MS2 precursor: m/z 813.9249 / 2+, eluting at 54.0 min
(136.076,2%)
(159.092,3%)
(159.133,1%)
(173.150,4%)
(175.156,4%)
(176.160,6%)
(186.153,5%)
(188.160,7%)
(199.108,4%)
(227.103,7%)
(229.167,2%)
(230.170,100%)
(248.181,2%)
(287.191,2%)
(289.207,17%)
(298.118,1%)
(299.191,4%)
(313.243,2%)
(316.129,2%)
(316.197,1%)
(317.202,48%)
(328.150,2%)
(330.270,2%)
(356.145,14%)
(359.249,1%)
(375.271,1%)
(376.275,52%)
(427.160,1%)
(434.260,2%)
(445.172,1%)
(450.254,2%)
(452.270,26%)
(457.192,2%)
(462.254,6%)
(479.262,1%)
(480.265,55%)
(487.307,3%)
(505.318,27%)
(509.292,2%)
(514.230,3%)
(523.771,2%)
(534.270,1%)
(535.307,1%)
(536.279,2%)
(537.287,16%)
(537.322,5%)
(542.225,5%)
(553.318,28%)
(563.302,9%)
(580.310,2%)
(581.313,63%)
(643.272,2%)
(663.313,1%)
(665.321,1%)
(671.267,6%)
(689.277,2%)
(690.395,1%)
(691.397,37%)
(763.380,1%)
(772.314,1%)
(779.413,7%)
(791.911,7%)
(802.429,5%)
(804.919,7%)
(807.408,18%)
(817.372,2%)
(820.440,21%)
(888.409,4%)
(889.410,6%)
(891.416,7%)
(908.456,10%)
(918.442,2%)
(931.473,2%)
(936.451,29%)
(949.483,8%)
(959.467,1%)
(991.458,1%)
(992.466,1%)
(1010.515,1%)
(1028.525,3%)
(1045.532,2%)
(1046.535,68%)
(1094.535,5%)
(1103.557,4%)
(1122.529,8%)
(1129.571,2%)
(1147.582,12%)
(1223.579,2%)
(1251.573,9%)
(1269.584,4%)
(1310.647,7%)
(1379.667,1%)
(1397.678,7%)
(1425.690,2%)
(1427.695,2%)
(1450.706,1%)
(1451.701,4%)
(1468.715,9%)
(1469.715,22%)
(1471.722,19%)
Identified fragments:
immonium Y: 136.076
immonium W: 159.092
internal-TP: 199.108
internal-PE: 227.103
tag ion: 230.170
a1: 289.207
internal-EW-H2O: 298.118
internal-EW: 316.129
b1: 317.202
internal-TPE: 328.150
internal-PEE: 356.145
y1-NH3: 359.249
y1: 376.275
internal-EEW-H2O: 427.160
internal-EEW: 445.172
a2: 452.270
internal-TPEE: 457.192
b2-H2O: 462.254
b2: 480.265
y2-H2O: 487.307
y2: 505.318
y6 2+: 523.771
internal-PEEW: 542.225
a3: 553.318
b3-H2O: 563.302
b3: 581.313
internal-PEEWE: 671.267
y3: 691.397
a5: 779.413
y4-H2O: 802.429
parent-H2O 2+: 804.919
b5: 807.408
y4: 820.440
a6: 908.456
b6-H2O: 918.442
y5-H2O: 931.473
b6: 936.451
y5: 949.483
y6-H2O: 1028.525
y6: 1046.535
a7: 1094.535
b7: 1122.529
y7-H2O: 1129.571
y7: 1147.582
a8: 1223.579
b8: 1251.573
y8: 1310.647
Suggested sequence: [+229.1629]-SYTPEEWEK[+229.1629]
Conf.: confident
Precursor error: +0.6 ppm
Intensity explained: 79%
Source protein: GEO02273p1 (CG8810, A1Z933)
Location: 74-82
Species: Drosophila melanogaster
Precursor neutral mass: 1625.835 Da
Order not shown by the fragments: none

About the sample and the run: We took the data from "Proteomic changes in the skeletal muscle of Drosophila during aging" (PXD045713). The sample was prepared from Drosophila melanogaster. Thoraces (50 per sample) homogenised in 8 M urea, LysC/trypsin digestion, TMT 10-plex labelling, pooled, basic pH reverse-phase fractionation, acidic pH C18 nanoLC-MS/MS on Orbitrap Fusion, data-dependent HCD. Experimental condition: run type: fraction series; strain: w1118; material: thorax (skeletal muscle), male; mixed conditions: age 1 week and 8 weeks; fraction: 9. The protease here was trypsin. These are HCD spectra acquired on Orbitrap Fusion.